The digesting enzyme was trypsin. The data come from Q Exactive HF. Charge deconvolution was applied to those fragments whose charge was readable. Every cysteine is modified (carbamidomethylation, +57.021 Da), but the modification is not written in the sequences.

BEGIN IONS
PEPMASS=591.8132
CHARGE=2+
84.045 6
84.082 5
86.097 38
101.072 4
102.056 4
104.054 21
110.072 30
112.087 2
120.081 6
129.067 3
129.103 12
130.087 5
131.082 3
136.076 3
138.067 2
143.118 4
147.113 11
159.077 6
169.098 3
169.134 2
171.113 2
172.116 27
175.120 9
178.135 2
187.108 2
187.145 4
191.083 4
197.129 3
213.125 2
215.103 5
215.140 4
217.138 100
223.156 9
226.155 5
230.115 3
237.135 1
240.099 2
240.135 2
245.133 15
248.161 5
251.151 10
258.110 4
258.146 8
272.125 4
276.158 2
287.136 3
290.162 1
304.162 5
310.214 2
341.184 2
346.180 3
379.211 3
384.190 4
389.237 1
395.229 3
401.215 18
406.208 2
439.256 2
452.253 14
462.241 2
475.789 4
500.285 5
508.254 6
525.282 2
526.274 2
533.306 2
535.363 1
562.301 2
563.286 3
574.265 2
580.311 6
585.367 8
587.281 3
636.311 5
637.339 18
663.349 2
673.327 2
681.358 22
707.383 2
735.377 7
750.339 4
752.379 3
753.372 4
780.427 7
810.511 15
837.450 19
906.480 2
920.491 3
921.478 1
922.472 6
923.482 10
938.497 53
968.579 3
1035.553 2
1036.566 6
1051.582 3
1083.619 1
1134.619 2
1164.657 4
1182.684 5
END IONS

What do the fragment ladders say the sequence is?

Given a precursor m/z of 591.8132 and a charge of 2+, the neutral mass equals 1181.612 Da.

Stepping through the y ions from the C-terminus, beginning from water plus a proton (19.018):
y1 147.113: +128.095 = K
y2 248.161: +101.048 = T
y3 395.229: +147.068 = F
y4 452.253: +57.024 = G
y5 580.311: +128.058 = Q
y6 681.358: +101.047 = T
y7 780.427: +99.069 = V
y8 837.450: +57.023 = G
y9 938.497: +101.047 = T
y10 1051.582: +113.085 = L/I
The whole peptide (MH+) lies 131.04 above the last y ion, matching M

b series from the N-terminal end, starting value H+ (1.007):
b2 245.133: +244.126 = a mass that would fit F + P, or L/I + M
b3 346.180: +101.047 = T

The peptide assignment is MITGVTQGFTK, for which the calculated mass is 1181.611 Da. Caveat: nothing in these steps tells L from I.

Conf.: 99%
Fragment matches:
84.045: immonium Q-17
84.082: immonium K-17
86.097: immonium L/I
101.072: immonium Q
104.054: immonium M
120.081: immonium F
129.103: y1-18
130.087: y1-17
131.082: internal-TG-28
147.113: y1
159.077: internal-TG
187.145: internal-IT-28
197.129: internal-IT-18
215.140: internal-IT
217.138: a2
230.115: internal-TQ
240.135: internal-TGV-18
245.133: b2
248.161: y2
258.146: internal-TGV
287.136: internal-TQG
341.184: y6^2+
346.180: b3
395.229: y3
452.253: y4
562.301: y5-18
563.286: y5-17
580.311: y5
663.349: y6-18
681.358: y6
780.427: y7
837.450: y8
920.491: y9-18
921.478: y9-17
938.497: y9
1051.582: y10